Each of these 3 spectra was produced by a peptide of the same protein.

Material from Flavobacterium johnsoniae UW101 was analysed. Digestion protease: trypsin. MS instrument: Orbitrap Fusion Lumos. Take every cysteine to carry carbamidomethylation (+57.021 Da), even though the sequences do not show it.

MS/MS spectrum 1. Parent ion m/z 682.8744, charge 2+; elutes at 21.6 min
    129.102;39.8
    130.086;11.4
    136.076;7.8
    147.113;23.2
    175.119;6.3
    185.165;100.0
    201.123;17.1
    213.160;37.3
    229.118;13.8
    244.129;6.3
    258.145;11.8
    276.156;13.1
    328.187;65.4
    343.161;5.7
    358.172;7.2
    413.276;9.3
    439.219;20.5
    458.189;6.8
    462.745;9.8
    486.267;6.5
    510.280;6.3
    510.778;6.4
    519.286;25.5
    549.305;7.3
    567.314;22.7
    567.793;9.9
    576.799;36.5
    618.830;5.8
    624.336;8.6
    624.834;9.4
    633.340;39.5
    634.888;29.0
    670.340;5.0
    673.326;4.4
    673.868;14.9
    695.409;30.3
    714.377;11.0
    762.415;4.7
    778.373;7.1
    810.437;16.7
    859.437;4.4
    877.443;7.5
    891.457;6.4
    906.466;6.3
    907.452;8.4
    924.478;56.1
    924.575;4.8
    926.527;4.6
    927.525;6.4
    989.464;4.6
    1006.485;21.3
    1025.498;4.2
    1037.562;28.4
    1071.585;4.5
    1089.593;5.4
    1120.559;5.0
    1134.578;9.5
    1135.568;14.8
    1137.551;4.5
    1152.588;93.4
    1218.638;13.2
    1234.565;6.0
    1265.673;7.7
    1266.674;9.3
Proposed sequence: VLDINDKKYEK
Chance of being right: 99%
Labelled peaks:
  129.10 y1-18
  130.09 y1-17
  136.08 imm. Y
  147.11 y1
  185.17 a2
  201.12 int. LD-28
  213.16 b2
  229.12 int. LD
  244.13 int. DK
  258.15 y2-18
  276.16 y2
  328.19 b3
  343.16 int. DIN
  358.17 int. NDK
  439.22 y3
  458.19 int. DIND
  462.75 y7^2
  486.27 int. NDKK
  510.28 y8-18^2
  510.78 y8-18^2+i
  519.29 y8^2
  549.31 y4-18
  567.31 y4
  567.79 y9-18^2
  576.80 y9^2
  624.34 y10-18^2
  624.83 y10-18^2+i
  633.34 y10^2
  670.34 b6
  673.87 parent-18^2
  695.41 y5
  810.44 y6
  906.47 y7-18
  907.45 y7-17
  924.48 y7
  926.53 b8
  1037.56 y8
  1071.59 b9-18
  1089.59 b9
  1134.58 y9-18
  1135.57 y9-17
  1152.59 y9
  1218.64 b10
  1265.67 y10
  1266.67 y10+i

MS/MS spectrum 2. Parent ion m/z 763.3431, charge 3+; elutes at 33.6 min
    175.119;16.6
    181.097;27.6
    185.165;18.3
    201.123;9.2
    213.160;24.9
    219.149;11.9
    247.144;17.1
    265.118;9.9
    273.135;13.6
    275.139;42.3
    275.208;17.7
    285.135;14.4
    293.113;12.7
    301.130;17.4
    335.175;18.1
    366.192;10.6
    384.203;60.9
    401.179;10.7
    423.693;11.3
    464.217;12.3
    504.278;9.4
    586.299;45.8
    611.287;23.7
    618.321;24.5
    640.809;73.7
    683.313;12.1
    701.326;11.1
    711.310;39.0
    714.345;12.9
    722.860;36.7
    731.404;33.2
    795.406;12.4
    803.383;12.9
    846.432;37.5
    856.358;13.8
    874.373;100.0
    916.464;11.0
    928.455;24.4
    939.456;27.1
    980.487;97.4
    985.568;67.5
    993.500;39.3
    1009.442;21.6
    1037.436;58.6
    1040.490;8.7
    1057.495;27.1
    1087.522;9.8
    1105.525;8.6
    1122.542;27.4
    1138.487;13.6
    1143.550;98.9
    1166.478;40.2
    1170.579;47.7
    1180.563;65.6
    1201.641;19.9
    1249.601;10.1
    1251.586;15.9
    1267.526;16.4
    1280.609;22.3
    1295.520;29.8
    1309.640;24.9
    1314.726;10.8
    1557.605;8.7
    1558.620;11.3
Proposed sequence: EDRYFYYEEFDLNNDKK
Chance of being right: 99%
Labelled peaks:
  275.21 y2
  401.18 b3
  504.28 y4
  618.32 y5
  683.31 a5
  711.31 b5
  731.40 y6
  846.43 y7
  856.36 b6-18
  874.37 b6
  993.50 y8
  1009.44 a7
  1037.44 b7
  1105.53 y9-17
  1122.54 y9
  1138.49 a8
  1166.48 b8
  1251.59 y10
  1267.53 a9
  1295.52 b9
  1557.61 b11
  1558.62 b11+i
Probable second peptide in the scan: VFHYGQAIFEGMK, 2+, precursor 763.88. Ions: b2 247.14, y3 335.18, b3 384.20, y4 464.22, y5 611.29, y7 795.41, b7 803.38, b8 916.46, y9 980.49, y10 1143.55, b11 1249.60, y11 1280.61

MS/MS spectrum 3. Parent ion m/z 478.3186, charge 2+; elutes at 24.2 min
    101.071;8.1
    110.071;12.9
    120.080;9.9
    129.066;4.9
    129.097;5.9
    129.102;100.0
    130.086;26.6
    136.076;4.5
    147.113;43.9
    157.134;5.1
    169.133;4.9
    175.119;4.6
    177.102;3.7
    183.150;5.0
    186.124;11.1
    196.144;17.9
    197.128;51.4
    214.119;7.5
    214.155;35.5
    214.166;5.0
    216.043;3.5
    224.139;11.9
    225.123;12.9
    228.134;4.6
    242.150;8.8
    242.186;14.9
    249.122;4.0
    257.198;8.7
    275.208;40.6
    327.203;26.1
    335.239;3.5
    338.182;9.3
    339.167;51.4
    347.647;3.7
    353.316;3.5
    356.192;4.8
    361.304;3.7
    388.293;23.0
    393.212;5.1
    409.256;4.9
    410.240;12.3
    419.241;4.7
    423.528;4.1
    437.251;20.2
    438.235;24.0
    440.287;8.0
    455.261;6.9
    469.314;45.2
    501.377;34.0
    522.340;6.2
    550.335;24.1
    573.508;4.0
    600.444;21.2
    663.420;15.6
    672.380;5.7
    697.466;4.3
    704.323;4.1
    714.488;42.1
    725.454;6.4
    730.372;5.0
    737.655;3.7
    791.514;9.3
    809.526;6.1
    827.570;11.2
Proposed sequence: QLNVLLKK
Chance of being right: 99%
Labelled peaks:
  101.07 a1
  129.10 y1-18
  130.09 y1-17
  147.11 y1
  186.12 int. NV-28
  214.12 int. NV
  214.16 a2
  224.14 b2-18
  225.12 b2-17
  228.13 int. LN
  242.15 b2
  242.19 int. LK
  257.20 y2-18
  275.21 y2
  327.20 int. LNV
  338.18 b3-18
  339.17 b3-17
  356.19 b3
  388.29 y3
  437.25 b4-18
  438.24 b4-17
  440.29 int. LNVL
  455.26 b4
  469.31 parent-18^2
  501.38 y4
  550.34 b5-18
  600.44 y5
  663.42 b6-18
  697.47 y6-17
  714.49 y6
  791.51 b7-18
  809.53 b7
  827.57 y7

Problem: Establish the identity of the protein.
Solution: Hypothetical lipoprotein (Fjoh_1918, A5FIL2).

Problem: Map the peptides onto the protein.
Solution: QLNVLLKK (62-69), EDRYFYYEEFDLNNDKK (77-93), VLDINDKKYEK (185-195).

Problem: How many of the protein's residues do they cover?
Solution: 36 of 198 residues, which is 18%.